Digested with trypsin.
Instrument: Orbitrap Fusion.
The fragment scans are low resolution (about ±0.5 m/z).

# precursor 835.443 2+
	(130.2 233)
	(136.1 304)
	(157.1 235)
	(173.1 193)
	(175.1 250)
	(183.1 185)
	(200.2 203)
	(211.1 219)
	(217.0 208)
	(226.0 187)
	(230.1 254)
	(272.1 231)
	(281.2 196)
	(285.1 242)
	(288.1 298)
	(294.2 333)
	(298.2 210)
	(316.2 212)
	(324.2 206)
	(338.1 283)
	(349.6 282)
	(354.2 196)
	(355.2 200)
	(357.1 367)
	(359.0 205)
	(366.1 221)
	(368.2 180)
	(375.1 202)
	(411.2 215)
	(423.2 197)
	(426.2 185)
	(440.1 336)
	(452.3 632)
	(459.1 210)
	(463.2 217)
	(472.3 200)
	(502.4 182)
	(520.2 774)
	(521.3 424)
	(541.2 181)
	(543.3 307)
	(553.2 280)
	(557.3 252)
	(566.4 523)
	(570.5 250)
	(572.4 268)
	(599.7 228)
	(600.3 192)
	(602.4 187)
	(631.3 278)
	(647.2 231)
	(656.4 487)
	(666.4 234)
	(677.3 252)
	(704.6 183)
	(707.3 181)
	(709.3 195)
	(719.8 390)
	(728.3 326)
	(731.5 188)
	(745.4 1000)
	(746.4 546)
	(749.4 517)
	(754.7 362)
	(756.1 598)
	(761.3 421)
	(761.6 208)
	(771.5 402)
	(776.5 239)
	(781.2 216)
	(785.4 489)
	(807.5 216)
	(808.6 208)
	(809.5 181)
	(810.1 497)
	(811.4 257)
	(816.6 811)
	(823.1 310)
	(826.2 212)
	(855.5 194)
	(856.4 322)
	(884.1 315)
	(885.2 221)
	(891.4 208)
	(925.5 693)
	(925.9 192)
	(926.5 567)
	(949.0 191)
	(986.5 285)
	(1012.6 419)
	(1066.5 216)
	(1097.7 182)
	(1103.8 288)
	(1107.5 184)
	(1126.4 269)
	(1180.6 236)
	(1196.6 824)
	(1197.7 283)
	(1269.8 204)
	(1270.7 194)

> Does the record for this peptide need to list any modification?
No reportable modification.

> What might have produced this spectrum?
1. VTDASPLLQPQPEFK [99%]

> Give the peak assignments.
| m/z | ion |
|---|---|
| 294.2 | y2 |
| 423.2 | y3 |
| 520.2 | y4 |
| 745.4 | y6 |
| 986.5 | y8 |
| 1196.6 | y10 |
| 316.2 | b3 |
| 925.5 | b9 |
| 631.3 | y5-NH3 |
| 183.1 | b2-H2O |
| 298.2 | b3-H2O |
| 553.2 | b6-H2O |
| 666.4 | b7-H2O |
| 173.1 | a2 |
| 288.1 | a3 |
| 746.4 | y6 M+1 |
| 1197.7 | y10 M+1 |

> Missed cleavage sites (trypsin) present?
Missed cleavages: none.